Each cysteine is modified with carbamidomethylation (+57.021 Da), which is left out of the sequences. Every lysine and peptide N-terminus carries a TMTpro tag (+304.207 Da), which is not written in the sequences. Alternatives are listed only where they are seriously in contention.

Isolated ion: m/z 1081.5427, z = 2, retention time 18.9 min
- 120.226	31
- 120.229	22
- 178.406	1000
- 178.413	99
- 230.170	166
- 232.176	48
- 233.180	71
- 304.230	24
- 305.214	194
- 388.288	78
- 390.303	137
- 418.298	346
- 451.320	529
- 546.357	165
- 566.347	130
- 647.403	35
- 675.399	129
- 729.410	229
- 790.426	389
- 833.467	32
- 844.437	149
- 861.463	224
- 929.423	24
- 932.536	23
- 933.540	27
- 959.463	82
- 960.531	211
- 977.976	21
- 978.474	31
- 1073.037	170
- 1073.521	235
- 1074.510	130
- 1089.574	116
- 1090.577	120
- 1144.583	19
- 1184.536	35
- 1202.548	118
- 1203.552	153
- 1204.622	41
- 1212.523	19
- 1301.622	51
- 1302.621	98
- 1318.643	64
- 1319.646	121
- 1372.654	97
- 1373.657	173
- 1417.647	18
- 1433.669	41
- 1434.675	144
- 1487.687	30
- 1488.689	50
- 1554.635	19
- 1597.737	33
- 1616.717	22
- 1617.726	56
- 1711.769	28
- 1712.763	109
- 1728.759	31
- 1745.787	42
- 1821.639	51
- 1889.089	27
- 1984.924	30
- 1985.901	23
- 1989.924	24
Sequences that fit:
1) LQEDAVENDDYDK: 99%
PTMs: only the fixed ones
Molecular formula: C80[13C]14H146N18[15N]4O35
Matched intensity: 55%
Source protein: Disrupted in schizophrenia 1 protein (DISC1, Q9NRI5)
Location: 360-372
Species: Homo sapiens
Stretches of unproven order: none
Fragment annotation:
- 120.226	31 <?>
- 120.229	22 <?>
- 178.406	1000 <?>
- 178.413	99 <?>
- 230.170	166 <?>
- 232.176	48 <?>
- 233.180	71 <?>
- 304.230	24 <?>
- 305.214	194 <whole tag>
- 388.288	78 <?>
- 390.303	137 <a1>
- 418.298	346 <b1>
- 451.320	529 <y1>
- 546.357	165 <b2>
- 566.347	130 <y2>
- 647.403	35 <a3>
- 675.399	129 <b3>
- 729.410	229 <y3>
- 790.426	389 <b4>
- 833.467	32 <a5>
- 844.437	149 <y4>
- 861.463	224 <b5>
- 929.423	24 <?>
- 932.536	23 <a6>
- 933.540	27 <a6 isotope>
- 959.463	82 <y5>
- 960.531	211 <b6>
- 977.976	21 <?>
- 978.474	31 <?>
- 1073.037	170 <?>
- 1073.521	235 <?>
- 1074.510	130 <?>
- 1089.574	116 <b7>
- 1090.577	120 <b7 isotope>
- 1144.583	19 <?>
- 1184.536	35 <y7-H2O>
- 1202.548	118 <y7>
- 1203.552	153 <y7 isotope>
- 1204.622	41 <?>
- 1212.523	19 <?>
- 1301.622	51 <y8>
- 1302.621	98 <?>
- 1318.643	64 <b9>
- 1319.646	121 <?>
- 1372.654	97 <y9>
- 1373.657	173 <?>
- 1417.647	18 <?>
- 1433.669	41 <b10>
- 1434.675	144 <?>
- 1487.687	30 <y10>
- 1488.689	50 <y10 isotope>
- 1554.635	19 <?>
- 1597.737	33 <?>
- 1616.717	22 <y11>
- 1617.726	56 <?>
- 1711.769	28 <b12>
- 1712.763	109 <?>
- 1728.759	31 <?>
- 1745.787	42 <?>
- 1821.639	51 <?>
- 1889.089	27 <?>
- 1984.924	30 <?>
- 1985.901	23 <?>
- 1989.924	24 <?>

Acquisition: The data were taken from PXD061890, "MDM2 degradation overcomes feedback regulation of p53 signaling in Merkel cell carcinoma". Organism(s): Homo sapiens. Proteins were proteolysed with trypsin. Peptides were fragmented with HCD and the spectra were recorded on Orbitrap Fusion Lumos.